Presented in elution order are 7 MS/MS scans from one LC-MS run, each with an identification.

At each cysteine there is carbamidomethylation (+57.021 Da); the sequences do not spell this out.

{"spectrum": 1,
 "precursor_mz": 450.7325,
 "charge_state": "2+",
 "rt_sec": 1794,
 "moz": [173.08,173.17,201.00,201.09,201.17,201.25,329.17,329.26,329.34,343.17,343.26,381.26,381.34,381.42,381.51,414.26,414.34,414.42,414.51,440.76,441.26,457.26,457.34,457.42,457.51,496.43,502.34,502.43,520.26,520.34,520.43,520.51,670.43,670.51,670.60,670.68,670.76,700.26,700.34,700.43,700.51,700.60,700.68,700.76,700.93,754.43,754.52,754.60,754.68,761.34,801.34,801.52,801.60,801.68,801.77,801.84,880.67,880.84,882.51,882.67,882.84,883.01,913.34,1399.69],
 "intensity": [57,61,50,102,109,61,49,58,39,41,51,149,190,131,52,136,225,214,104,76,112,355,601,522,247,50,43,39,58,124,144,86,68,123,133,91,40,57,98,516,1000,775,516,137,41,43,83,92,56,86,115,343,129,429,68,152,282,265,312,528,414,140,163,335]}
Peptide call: VTGFDPHK - strong
Elemental formula: C41H61N11O12
Mass error: +0.4 ppm
Precursor neutral mass: 899.450 Da
Order not shown by the fragments: G3-F4, P6-H7
Peak annotations:
y3: 381.34
y4: 496.43
y6: 700.51
y7: 801.68
b2: 201.17
b5: 520.43
b7: 754.60
b5-H2O: 502.34
a2: 173.17

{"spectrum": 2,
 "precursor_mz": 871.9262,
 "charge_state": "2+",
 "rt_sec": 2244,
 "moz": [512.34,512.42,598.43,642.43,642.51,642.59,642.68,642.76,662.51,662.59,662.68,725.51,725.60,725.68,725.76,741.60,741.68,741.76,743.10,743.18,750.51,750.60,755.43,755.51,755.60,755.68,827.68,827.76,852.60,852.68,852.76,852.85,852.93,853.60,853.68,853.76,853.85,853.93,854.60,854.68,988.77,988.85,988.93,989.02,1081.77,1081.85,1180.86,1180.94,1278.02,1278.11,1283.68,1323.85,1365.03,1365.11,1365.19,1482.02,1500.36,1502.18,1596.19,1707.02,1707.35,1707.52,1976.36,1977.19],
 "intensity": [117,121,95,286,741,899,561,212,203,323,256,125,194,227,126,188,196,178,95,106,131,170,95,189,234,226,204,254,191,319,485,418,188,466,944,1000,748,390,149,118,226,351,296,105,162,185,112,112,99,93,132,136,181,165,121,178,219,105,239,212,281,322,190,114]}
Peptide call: LGAHSSSDNPDVYRPK - strong
Elemental formula: C74H115N23O26
Mass error: -0.3 ppm
Precursor neutral mass: 1741.838 Da
Order not shown by the fragments: L1-H4, S5-D8, N9-D11, Y13-R14, P15-K16
Peak annotations:
y5: 662.59
y8: 988.85
y12: 1365.03
b8: 755.60
b11: 1081.77
b12: 1180.86
b14^2: 750.60
b9-NH3: 852.60
b14-H2O: 1482.02

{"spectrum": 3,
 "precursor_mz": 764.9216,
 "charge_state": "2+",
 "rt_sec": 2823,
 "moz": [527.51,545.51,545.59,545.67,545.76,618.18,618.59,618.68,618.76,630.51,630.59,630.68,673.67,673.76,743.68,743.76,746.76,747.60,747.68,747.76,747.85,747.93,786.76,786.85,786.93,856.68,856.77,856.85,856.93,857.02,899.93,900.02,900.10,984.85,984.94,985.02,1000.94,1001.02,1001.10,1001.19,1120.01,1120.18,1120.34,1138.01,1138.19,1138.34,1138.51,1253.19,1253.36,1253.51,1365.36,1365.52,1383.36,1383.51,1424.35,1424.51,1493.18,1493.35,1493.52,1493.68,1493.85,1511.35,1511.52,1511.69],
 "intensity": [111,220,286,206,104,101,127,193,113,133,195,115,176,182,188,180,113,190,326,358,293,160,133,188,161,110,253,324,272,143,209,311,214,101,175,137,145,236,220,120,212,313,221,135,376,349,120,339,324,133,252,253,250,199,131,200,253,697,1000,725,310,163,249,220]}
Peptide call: YIDHTLLKPEATK - strong
Elemental formula: C70H113N17O21
Mass error: -0.7 ppm
Precursor neutral mass: 1527.829 Da
Order not shown by the fragments: Y1-D3, P9-K13
Peak annotations:
y5: 545.59
y6: 673.76
y7: 786.85
y8: 900.02
y9: 1001.02
y10: 1138.01
b5: 630.59
b6: 743.68
b7: 856.85
b8: 984.94
y5-H2O: 527.51
y10-H2O: 1120.01

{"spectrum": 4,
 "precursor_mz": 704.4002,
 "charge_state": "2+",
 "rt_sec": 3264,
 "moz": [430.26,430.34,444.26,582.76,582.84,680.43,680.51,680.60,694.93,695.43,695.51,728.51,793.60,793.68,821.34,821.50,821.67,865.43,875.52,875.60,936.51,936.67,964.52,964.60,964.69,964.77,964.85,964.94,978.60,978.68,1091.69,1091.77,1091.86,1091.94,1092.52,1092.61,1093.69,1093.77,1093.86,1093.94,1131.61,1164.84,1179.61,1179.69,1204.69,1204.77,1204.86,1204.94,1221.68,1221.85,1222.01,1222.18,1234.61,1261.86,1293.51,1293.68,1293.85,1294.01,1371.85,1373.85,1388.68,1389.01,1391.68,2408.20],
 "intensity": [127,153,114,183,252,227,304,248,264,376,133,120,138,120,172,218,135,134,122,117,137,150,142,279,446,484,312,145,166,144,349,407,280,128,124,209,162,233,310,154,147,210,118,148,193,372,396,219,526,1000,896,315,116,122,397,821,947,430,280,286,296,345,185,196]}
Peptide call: ADKEGNIHLIIGK - strong
Elemental formula: C62H106N18O19
Mass error: -1.6 ppm
Precursor neutral mass: 1406.786 Da
Order not shown by the fragments: A1-D2, G5-N6
Peak annotations:
y4: 430.34
y6: 680.51
y7: 793.60
y9: 964.77
y10: 1093.86
y11: 1221.85
b4: 444.26
b7: 728.51
b8: 865.43
b9: 978.60
b10: 1091.77
b11: 1204.86
b12: 1261.86
prec-H2O^2: 695.43

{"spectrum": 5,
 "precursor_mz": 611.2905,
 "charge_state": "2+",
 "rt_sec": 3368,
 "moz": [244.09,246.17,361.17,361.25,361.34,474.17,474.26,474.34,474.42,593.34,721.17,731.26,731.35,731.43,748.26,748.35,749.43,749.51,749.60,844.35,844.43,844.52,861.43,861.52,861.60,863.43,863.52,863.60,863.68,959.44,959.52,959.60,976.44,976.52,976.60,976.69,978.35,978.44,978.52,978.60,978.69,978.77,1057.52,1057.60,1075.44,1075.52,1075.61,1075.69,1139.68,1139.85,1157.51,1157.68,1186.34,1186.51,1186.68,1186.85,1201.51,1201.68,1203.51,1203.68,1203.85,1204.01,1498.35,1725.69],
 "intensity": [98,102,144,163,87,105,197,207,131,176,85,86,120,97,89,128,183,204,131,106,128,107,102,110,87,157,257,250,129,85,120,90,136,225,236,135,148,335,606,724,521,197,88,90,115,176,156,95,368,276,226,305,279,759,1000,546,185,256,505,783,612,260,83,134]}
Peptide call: DQDNFQLDVK - strong
Elemental formula: C52H80N14O20
Mass error: -0.7 ppm
Precursor neutral mass: 1220.566 Da
Order not shown by the fragments: D1-Q2, F5-Q6
Peak annotations:
y2: 246.17
y3: 361.25
y4: 474.34
y6: 749.51
y7: 863.52
y8: 978.60
b2: 244.09
b6: 748.35
b7: 861.52
b8: 976.60
b9: 1075.52
b6-NH3: 731.35
b7-NH3: 844.43
b8-NH3: 959.52
b9-H2O: 1057.60

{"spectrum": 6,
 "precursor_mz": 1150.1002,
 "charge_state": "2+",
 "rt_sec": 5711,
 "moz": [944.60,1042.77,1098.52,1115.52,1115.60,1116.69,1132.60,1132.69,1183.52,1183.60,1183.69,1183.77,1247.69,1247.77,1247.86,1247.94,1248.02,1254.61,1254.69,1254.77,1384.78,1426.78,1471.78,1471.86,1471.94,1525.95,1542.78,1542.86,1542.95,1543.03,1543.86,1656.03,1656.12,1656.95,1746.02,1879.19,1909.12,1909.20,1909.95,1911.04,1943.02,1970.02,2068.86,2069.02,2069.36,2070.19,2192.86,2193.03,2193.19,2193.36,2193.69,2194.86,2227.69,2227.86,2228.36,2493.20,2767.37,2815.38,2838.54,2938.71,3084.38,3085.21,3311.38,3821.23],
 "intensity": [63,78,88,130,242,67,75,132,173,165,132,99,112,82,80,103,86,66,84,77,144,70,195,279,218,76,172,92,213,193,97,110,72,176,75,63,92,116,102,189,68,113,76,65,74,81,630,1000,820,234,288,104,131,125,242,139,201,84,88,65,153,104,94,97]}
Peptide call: SELTNVIASHTGTDTVALVGWK - strong
Elemental formula: C101H163N27O34
Mass error: +0.1 ppm
Precursor neutral mass: 2298.186 Da
Order not shown by the fragments: S1-L3, T4-V6, T11-D14, T15-K22
Peak annotations:
y12: 1247.69
y13: 1384.78
y14: 1471.86
y15: 1542.95
y16: 1656.03
y19: 1970.02
b14: 1426.78
y15-NH3: 1525.95

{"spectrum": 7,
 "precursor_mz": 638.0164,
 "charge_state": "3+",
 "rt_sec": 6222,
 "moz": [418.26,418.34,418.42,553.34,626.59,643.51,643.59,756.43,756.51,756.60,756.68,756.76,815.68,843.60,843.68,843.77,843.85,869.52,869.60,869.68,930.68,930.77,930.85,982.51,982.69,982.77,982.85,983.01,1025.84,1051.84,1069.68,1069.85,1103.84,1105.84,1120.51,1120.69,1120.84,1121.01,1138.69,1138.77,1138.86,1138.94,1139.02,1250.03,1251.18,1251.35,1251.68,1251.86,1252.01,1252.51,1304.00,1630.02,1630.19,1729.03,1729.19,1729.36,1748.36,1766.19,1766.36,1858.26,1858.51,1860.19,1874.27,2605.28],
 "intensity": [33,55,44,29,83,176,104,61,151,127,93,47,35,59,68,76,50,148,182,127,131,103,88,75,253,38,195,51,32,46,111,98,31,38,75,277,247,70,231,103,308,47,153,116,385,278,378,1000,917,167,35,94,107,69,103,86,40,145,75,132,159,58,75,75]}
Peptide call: HPYTWALLSSLPQLGTK - strong
Elemental formula: C90H138N22O24
Mass error: +1.0 ppm
Precursor neutral mass: 1911.027 Da
Order not shown by the fragments: H1-A6, P12-Q13, L14-T16
Peak annotations:
y4: 418.34
y6: 643.51
y7: 756.60
y8: 843.77
y9: 930.68
b6: 756.51
b7: 869.60
b8: 982.69
b9: 1069.68
b16: 1766.19
y10-H2O: 1025.84
y11-H2O: 1138.94
b10-H2O: 1138.69
b11-H2O: 1251.86
b11-H2O^2 or y6-NH3: 626.59

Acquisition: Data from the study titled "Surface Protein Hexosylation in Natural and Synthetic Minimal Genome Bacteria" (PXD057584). Species listed for the study: Mycoplasmoides genitalium G37 and Mycoplasma mycoides subsp. capri str. GM12. Stationary-phase cells grown in SP4 with maltose, PBS-washed, osmotically lysed, membranes pelleted at 36,000 x g; Rapigest, reduction/alkylation, trypsin/Lys-C digest, C18 cleanup; nanoLC C18 on Orbitrap Velos Pro, top-18 CID DDA. Conditions of this sample: strain: JCVI-Syn3A; material: membrane-enriched cell fraction; genotype: synthetic minimal genome; medium: SP4 medium with 3 mg/mL maltose; time: stationary phase; extract: trypsin/Lys-C digest, C18 cleanup. Digested with trypsin. The spectra were recorded on LTQ Orbitrap Velos Pro. Fragment masses are of low resolution, good to about 0.5 m/z.